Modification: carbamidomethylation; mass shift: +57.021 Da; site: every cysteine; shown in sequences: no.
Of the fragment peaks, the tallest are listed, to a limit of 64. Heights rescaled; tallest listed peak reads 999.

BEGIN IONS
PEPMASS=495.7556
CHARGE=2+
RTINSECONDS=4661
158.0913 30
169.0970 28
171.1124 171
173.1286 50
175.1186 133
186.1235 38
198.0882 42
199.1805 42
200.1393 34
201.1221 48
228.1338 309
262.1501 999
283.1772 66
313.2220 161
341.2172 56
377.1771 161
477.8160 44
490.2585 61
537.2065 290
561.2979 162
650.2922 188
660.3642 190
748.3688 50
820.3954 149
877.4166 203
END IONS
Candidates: {"LGGLICN[Deamidated]SR": "near certain, 99%"}
Modified residues: deamidation on N7; Formula: C40H71N13O14S; Monoisotopic mass: 989.4964 Da; Precursor error: +0.2 ppm; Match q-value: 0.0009; Measured neutral mass: 989.497 Da
Interpreted peaks: 262.1501 (y2), 228.1338 (b3), 537.2065 (y4), 877.4166 (y8), 650.2922 (y5), 171.1124 (b2), 313.2220 (a4), 377.1771 (y3), 820.3954 (y7), 175.1186 (y1), 341.2172 (b4), 200.1393 (a3), 158.0913 (y1-NH3)

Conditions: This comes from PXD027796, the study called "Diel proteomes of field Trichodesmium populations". Enzyme used for proteolysis: trypsin. Instrument of acquisition: Q Exactive HF.